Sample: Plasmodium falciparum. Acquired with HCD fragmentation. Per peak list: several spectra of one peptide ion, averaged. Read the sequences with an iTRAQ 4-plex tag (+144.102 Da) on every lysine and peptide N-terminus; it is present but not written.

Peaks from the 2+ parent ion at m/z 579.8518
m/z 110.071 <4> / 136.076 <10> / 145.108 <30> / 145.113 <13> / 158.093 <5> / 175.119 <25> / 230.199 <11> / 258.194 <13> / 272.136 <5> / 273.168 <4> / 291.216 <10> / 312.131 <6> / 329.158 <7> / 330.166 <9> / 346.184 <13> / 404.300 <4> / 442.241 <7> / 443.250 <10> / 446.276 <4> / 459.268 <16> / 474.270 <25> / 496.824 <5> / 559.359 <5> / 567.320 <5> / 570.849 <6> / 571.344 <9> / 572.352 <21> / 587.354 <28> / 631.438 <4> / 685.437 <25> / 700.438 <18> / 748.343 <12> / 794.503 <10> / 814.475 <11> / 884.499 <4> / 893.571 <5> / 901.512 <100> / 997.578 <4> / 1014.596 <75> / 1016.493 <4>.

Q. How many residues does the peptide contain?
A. 9 residues in total.

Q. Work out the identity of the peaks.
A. 175.119 -> y1; 346.184 -> y3; 459.268 -> y4; 572.352 -> y5; 685.437 -> y6; 814.475 -> y7; 901.512 -> y8; 258.194 -> b1; 474.270 -> b3; 587.354 -> b4; 700.438 -> b5; 158.093 -> y1-NH3; 272.136 -> y2-NH3; 329.158 -> y3-NH3; 442.241 -> y4-NH3; 230.199 -> a1; 446.276 -> a3; 559.359 -> a4; 570.849 -> precursor-H2O²⁺; 571.344 -> precursor-NH3²⁺; 330.166 -> int(SEL); 443.250 -> int(SELL); 145.108 -> whole tag

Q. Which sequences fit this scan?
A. ISELLIGNR
P(correct): 0.99
Other contenders: -